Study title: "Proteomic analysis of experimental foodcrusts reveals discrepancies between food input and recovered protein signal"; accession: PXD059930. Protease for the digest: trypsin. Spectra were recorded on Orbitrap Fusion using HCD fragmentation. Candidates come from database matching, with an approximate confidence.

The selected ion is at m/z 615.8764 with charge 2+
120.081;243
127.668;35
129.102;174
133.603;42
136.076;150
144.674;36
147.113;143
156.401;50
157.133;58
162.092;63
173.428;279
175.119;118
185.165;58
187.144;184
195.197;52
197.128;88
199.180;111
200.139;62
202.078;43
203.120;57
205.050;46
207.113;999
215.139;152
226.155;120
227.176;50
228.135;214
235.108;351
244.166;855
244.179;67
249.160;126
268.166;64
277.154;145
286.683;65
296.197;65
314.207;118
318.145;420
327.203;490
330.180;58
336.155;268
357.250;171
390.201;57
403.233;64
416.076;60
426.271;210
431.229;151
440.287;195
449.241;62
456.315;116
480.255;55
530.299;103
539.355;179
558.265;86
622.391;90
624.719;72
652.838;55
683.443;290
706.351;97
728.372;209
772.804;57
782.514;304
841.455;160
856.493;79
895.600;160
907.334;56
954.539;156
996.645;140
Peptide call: SFTLVVQVIPK
Confidence: 99%
Elemental formula: C59H99N13O15; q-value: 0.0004; Taxon: Beta vulgaris
Peak annotations: 147.113 y1 | 244.166 y2 | 357.250 y3 | 456.315 y4 | 683.443 y6 | 782.514 y7 | 895.600 y8 | 996.645 y9 | 235.108 b2 | 336.155 b3 | 449.241 b4 | 129.102 y1-18 | 226.155 y2-18 | 318.145 b3-18 | 431.229 b4-18 | 530.299 b5-18 | 856.493 b8-18 | 207.113 a2 | 187.144 internal-TL-28 | 197.128 internal-TL-18 | 200.139 internal-VQ-28 | 215.139 internal-TL | 228.135 internal-VQ | 296.197 internal-TLV-18 | 314.207 internal-TLV | 327.203 internal-VVQ | 426.271 internal-VVQV | 440.287 internal-LVVQ | 120.081 imm. F